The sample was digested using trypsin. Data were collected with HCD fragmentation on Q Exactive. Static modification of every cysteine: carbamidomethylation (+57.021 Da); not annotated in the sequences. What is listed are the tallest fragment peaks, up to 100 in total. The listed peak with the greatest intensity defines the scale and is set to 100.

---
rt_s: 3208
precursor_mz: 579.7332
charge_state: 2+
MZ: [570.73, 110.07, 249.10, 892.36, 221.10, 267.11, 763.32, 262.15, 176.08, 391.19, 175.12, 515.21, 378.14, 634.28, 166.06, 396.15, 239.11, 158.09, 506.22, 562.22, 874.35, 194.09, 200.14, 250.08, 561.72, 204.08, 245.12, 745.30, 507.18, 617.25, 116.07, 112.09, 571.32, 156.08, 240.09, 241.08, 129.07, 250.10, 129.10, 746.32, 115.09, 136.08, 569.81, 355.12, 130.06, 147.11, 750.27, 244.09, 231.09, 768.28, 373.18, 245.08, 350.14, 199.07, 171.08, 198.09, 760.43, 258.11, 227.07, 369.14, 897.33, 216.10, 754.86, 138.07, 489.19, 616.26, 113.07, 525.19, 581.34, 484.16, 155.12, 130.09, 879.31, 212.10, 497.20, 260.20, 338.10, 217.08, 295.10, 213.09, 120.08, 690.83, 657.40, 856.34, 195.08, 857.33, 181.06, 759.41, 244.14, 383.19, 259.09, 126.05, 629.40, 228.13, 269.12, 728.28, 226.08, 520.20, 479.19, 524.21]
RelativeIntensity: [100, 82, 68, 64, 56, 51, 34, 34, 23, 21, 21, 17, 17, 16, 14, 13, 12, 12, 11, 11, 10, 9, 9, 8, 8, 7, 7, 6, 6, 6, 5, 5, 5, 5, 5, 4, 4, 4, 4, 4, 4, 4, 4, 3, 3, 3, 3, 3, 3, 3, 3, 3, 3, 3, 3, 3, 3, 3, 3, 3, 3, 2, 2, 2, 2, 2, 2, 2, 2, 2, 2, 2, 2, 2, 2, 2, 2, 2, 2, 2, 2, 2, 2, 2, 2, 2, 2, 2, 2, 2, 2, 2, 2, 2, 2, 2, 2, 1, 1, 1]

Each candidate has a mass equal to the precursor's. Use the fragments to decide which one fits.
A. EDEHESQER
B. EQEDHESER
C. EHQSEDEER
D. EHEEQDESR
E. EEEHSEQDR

The answer is D, EHEEQDESR.

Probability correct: 0.99
Fragment annotation: 175.12 is y1+, 262.15 is y2+, 391.19 is y3+, 506.22 is y4+, 634.28 is y5+, 763.32 is y6+, 892.36 is y7+, 515.21 is y8++, 267.11 is b2+, 396.15 is b3+, 525.19 is b4+, 768.28 is b6+, 897.33 is b7+, 158.09 is y1-NH3+, 244.14 is y2-H2O+, 245.12 is y2-NH3+, 373.18 is y3-H2O+, 489.19 is y4-NH3+, 617.25 is y5-NH3+, 745.30 is y6-H2O+, 874.35 is y7-H2O+, 249.10 is b2-H2O+, 378.14 is b3-H2O+, 507.18 is b4-H2O+, 750.27 is b6-H2O+, 879.31 is b7-H2O+, 484.16 is b8-NH3++, 239.11 is a2+, 497.20 is a4+, 570.73 is p-H2O++, 199.07 is internal-ES-H2O, 216.10 is internal-QD-CO, 217.08 is internal-ES, 227.07 is internal-DE-H2O, 240.09 is internal-EQ-H2O, 241.08 is internal-EE-H2O, 244.09 is internal-QD, 245.08 is internal-DE, 258.11 is internal-EQ, 259.09 is internal-EE, 524.21 is internal-HEEQ, 110.07 is H immonium, 112.09 is R-NH3 immonium